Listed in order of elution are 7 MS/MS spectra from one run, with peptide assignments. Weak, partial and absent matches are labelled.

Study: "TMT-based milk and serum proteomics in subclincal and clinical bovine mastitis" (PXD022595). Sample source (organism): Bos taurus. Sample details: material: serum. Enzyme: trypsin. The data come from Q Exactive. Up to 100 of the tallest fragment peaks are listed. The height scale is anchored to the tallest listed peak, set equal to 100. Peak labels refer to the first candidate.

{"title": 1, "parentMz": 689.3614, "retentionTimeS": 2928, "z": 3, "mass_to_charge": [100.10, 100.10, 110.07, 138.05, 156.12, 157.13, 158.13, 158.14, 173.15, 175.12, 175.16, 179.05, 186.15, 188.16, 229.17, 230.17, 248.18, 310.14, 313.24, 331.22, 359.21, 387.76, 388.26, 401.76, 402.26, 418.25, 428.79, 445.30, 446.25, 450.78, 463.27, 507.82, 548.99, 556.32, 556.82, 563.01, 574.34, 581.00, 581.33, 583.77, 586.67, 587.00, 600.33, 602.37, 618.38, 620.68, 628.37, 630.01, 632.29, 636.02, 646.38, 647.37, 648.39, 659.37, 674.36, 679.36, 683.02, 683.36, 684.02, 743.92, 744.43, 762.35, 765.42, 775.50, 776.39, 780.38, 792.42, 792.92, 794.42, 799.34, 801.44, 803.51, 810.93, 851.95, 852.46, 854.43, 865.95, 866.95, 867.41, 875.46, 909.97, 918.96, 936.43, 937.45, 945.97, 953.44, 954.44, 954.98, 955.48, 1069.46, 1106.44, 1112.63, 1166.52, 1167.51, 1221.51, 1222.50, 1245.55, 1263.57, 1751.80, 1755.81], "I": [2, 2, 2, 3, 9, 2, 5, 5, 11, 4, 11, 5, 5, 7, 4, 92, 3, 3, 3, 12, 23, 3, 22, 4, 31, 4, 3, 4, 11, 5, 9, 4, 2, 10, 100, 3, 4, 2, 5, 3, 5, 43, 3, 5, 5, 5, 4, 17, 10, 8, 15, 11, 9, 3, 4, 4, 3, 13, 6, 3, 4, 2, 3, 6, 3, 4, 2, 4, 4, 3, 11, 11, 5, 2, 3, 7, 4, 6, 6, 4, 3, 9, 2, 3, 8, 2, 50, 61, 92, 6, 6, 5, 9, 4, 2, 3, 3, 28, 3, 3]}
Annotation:
y1 179.05
intact tag 230.17
internal-PPD 310.14
a1 331.22
b1 359.21
b3^2 402.26
a2 418.25
b2 446.25
b4^2 450.78
b6^2 556.82
y8^2 583.77
b7^2 600.33
y9^2 632.29
parent-18^3 683.36
a3 775.50
y4 780.38
b3 803.51
y10^2 810.93
y11^2 854.43
y5 867.41
y6-18 936.43
y6 954.44
y7 1069.46
b6 1112.63
y8 1166.52
y9-18 1245.55
y9 1263.57
Interpretation: (+229.16)-ESK(+229.16)PPDSSK(+229.16)DEC(+57.02) (almost certain)
Monoisotopic mass: 2065.0606 Da
Bond coverage: 9 of 11
Organism: Bos taurus
Observed mass: 2065.062 Da
Cleavage: one end was not made by the enzyme
Order not shown by the fragments: K9-E11

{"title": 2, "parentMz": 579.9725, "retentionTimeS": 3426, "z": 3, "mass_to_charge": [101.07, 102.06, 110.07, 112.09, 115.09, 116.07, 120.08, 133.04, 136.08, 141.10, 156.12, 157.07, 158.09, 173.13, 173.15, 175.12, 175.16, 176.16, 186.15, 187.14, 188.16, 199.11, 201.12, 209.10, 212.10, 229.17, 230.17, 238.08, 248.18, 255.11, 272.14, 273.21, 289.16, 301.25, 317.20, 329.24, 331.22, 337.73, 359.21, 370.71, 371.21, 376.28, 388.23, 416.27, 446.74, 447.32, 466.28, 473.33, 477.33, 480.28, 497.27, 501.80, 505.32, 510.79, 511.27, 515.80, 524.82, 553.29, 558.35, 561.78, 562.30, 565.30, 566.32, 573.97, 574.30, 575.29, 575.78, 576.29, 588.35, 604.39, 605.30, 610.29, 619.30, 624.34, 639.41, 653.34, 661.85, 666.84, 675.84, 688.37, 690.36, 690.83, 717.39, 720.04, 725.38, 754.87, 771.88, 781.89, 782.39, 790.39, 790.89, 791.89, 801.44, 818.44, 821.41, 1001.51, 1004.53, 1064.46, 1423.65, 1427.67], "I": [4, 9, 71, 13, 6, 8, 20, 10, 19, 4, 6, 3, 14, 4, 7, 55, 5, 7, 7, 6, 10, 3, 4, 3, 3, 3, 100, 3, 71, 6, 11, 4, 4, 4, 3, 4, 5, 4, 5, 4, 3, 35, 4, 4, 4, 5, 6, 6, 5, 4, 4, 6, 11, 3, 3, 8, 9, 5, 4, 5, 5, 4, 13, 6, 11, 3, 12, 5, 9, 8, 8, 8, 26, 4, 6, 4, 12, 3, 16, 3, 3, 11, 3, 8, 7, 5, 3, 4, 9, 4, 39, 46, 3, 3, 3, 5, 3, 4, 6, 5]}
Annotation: no ion series assigned
Interpretation: unidentified
Observed mass: 1736.896 Da

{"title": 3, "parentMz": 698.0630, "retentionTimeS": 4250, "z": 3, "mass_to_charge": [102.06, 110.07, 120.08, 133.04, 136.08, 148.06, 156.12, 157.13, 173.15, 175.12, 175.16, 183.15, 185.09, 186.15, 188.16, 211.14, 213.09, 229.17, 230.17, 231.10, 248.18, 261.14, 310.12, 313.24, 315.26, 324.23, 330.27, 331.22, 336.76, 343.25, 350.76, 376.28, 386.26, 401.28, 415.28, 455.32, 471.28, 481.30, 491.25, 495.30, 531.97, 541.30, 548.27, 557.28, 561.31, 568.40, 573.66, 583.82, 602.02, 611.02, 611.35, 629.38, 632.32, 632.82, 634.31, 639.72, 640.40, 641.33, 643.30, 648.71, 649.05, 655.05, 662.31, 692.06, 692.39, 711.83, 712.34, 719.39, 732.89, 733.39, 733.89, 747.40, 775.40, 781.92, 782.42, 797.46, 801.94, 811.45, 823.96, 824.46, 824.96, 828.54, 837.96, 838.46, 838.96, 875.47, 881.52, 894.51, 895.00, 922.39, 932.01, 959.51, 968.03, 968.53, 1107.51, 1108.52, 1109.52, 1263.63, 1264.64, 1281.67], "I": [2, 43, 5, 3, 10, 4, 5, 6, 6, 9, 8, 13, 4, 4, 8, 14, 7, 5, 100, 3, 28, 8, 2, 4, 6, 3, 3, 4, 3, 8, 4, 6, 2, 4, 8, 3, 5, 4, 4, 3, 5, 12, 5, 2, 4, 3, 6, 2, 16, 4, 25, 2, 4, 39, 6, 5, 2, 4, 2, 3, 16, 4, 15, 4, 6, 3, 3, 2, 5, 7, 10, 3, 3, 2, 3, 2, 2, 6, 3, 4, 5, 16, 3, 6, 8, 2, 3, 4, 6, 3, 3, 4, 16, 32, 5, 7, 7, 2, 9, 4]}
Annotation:
E immonium 102.06
C(cam) immonium 133.04
y1 148.06
intact tag 230.17
y2 261.14
a1 315.26
b1 343.25
b2^2 350.76
b3^2 415.28
y4 471.28
b4^2 495.30
y8^2 632.32
b6^2 632.82
parent-18^3 692.06
parent-17^3 692.39
b7^2 811.45
y5 828.54
y10^2 875.47
y8 1263.63
b6 1264.64
Interpretation: (+229.16)-LK(+229.16)EC(+57.02)C(+57.02)DK(+229.16)PLLE (almost certain)
Monoisotopic mass: 2091.1677 Da
Bond coverage: 8 of 10
Organism: Bos taurus
Observed mass: 2091.167 Da
Cleavage: one end was not made by the enzyme
Order not shown by the fragments: C5-D6, P8-L9

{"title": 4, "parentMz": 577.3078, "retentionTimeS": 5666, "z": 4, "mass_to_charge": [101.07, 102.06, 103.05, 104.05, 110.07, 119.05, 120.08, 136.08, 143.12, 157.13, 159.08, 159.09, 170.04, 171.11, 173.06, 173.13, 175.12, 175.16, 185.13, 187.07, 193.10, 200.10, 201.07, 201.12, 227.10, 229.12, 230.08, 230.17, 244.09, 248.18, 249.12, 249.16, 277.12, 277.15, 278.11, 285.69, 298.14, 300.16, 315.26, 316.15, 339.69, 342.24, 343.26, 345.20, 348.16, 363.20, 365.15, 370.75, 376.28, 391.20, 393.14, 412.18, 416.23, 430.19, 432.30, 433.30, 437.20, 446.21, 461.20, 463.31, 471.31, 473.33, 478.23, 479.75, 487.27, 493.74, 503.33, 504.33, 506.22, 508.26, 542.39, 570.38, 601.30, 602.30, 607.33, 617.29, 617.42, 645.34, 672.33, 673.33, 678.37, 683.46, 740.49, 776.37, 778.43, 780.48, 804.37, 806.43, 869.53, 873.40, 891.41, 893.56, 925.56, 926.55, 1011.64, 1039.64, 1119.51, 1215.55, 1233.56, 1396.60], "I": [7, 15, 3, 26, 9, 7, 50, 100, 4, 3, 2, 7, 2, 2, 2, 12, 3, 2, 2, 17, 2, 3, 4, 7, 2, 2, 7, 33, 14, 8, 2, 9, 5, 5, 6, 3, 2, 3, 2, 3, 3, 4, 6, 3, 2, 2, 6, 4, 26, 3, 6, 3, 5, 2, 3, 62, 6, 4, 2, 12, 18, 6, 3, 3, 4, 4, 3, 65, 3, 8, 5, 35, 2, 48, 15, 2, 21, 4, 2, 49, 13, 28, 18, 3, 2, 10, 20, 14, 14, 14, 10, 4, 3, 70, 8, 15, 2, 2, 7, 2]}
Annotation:
E immonium 102.06
M immonium 104.05
Y immonium 136.08
internal-DGG 230.08
intact tag 230.17
internal-GGY 278.11
internal-SLD-18 298.14
internal-SLD 316.15
internal-M(+15.99)SL 348.16
y1 376.28
internal-GGYL 391.20
internal-DGGY 393.14
b2 416.23
y2 433.30
b3 487.27
y3 504.33
b4 602.30
y4 617.42
a5 645.34
b5 673.33
y5 780.48
y6 893.56
Interpretation: (+229.16)-GEADAM(+15.99)SLDGGYLYIAGK(+229.16) via the M+1 peak (highly likely)
Monoisotopic mass: 2304.1713 Da
Bond coverage: 10 of 17
Organism: Bos taurus
Observed mass: 2305.202 Da (M+1 peak)
Order not shown by the fragments: G1-E2, M6-Y12

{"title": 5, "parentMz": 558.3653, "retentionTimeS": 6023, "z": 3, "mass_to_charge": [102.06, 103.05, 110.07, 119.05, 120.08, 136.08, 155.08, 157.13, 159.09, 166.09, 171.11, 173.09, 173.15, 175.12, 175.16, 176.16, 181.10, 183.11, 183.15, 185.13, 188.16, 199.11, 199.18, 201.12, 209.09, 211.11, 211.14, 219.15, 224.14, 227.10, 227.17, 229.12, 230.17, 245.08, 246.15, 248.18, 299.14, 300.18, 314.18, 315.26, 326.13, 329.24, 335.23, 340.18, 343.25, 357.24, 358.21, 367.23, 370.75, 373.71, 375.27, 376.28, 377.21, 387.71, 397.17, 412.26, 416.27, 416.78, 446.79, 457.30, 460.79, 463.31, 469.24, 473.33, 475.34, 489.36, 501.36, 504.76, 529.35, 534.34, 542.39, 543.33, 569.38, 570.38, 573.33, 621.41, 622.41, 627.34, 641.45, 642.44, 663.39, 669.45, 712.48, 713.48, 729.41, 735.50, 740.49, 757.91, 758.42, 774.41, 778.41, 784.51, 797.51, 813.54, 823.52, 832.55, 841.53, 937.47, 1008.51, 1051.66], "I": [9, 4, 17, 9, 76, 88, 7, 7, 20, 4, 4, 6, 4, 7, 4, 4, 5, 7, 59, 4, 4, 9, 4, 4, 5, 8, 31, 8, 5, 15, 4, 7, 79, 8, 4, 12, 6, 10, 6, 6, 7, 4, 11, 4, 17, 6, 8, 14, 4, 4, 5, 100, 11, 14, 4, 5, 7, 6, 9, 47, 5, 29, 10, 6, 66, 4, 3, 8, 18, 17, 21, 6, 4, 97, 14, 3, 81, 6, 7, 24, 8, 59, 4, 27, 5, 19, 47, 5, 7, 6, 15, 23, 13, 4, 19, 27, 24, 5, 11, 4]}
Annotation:
F immonium 120.08
internal-AT-18 155.08
internal-VA 171.11
internal-AT 173.09
internal-TP-18 181.10
internal-PL-28 183.15
internal-TP 199.11
internal-PL 211.14
intact tag 230.17
a1 315.26
b1 343.25
internal-PLF 358.21
y1 376.28
y5^2 416.78
b2 457.30
y2 475.34
a3 542.39
b3 570.38
y3 622.41
a4 641.45
b4 669.45
y4 735.50
b5 740.49
a6 813.54
b6-18 823.52
y5 832.55
b6 841.53
Interpretation: (+229.16)-LNLVATPLFVK(+229.16) (almost certain)
Monoisotopic mass: 1672.0693 Da
Bond coverage: 10 of 10
Organism: Bos taurus
Observed mass: 1672.074 Da
Order not shown by the fragments: none

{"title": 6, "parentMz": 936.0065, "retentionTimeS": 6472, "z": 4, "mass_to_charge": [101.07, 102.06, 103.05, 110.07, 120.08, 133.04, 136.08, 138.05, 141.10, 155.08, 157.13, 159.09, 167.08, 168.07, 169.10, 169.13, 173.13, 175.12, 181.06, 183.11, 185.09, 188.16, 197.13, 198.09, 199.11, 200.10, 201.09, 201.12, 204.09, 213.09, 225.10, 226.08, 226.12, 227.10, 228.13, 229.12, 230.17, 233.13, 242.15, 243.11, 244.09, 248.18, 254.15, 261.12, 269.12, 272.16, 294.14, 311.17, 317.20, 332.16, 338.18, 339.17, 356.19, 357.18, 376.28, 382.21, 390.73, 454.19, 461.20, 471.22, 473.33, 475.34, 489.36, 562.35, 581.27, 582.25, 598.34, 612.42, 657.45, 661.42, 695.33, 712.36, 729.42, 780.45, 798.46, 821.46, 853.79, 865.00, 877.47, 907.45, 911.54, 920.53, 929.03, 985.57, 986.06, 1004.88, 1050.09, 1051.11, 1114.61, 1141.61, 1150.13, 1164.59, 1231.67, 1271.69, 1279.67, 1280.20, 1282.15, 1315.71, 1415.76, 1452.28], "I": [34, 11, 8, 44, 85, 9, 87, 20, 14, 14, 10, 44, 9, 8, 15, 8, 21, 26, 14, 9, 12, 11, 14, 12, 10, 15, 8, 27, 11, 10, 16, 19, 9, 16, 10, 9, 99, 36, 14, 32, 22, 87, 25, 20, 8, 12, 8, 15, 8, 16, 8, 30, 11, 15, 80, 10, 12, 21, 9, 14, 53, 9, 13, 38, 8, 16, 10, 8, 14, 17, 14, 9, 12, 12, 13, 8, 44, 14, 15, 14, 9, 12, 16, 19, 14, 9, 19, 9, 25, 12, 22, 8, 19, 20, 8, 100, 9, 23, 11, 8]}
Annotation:
a1 101.07
E immonium 102.06
Y immonium 136.08
y1 175.12
b2-18 225.10
b2-17 226.08
intact tag 230.17
b2 243.11
internal-ASL-18 254.15
internal-ASL 272.16
internal-APY 332.16
b3-18 338.18
b3-17 339.17
b3 356.19
internal-LDQ 357.18
b4-17 454.19
b4 471.22
b5-18 581.27
b5-17 582.25
b6-17 695.33
b6 712.36
y10^2 729.42
y19^3 821.46
y20^3 853.79
y13^2 865.00
y21^3 877.47
y14-17^2 920.53
y14^2 929.03
y15^2 985.57
y16^2 1050.09
y17^2 1114.61
y18-17^2 1141.61
y18^2 1150.13
b11-18 1164.59
y19^2 1231.67
y20-17^2 1271.69
b12 1279.67
y20^2 1280.20
y21^2 1315.71
y23^2 1415.76
Interpretation: QNLDQLQASLAPYAEELQATVNQRVEELK(+229.16)GR (highly likely)
Monoisotopic mass: 3739.9696 Da
Bond coverage: 16 of 30
Organism: Bos taurus
Observed mass: 3739.997 Da
Order not shown by the fragments: Q1-N2, Q5-L6, Q7-A8, S9-L10, A19-V21, N22-G30

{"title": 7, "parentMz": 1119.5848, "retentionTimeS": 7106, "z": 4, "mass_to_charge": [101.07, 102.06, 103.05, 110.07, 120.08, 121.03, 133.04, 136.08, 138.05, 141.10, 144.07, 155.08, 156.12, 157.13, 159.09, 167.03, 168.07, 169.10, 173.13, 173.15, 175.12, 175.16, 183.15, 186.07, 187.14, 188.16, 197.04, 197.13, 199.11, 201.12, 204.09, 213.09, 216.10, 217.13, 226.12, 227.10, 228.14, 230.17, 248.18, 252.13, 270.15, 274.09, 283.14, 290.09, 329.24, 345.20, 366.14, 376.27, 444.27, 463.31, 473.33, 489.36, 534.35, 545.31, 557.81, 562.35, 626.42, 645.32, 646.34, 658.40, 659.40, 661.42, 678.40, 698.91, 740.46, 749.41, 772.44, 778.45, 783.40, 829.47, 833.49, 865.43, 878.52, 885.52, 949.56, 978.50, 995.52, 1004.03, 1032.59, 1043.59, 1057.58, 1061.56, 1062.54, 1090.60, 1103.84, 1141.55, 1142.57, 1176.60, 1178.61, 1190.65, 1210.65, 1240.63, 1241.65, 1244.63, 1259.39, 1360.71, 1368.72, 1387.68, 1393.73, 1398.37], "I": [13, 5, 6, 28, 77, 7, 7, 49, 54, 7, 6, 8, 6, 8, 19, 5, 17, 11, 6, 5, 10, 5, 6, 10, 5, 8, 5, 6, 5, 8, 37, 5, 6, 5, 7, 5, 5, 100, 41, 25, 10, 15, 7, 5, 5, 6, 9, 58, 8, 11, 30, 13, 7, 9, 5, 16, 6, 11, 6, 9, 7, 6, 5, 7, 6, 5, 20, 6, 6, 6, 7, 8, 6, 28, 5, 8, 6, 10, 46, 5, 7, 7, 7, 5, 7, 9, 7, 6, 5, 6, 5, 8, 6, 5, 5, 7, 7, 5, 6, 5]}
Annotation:
Q immonium 101.07
H immonium 110.07
F immonium 120.08
C(cam) immonium 133.04
W immonium 159.09
intact tag 230.17
internal-PAT-18 252.13
internal-PAT 270.15
internal-PGQ 283.14
b1 329.24
y1 376.27
b2 444.27
y2 489.36
b3 545.31
y3 626.42
internal-PATLFD 645.32
b4 658.40
y4 740.46
b5 772.44
b6 885.52
b7 1032.59
Interpretation: (+229.16)-VDTINLFPATLFDALMVAQNPGQWM(+15.99)LSC(+57.02)QNLNHLK(+229.16) via the M+1 peak (less likely); (+229.16)-VDTINLFPATLFDALM(+15.99)VAQNPGQWMLSC(+57.02)QNLNHLK(+229.16) via the M+1 peak (less likely); (+229.16)-VDTINLFPATLFDALMVAQNP(+15.99)GQWMLSC(+57.02)QNLNHLK(+229.16) via the M+1 peak (less likely)
Organism: Bos taurus
Observed mass: 4474.310 Da (M+1 peak)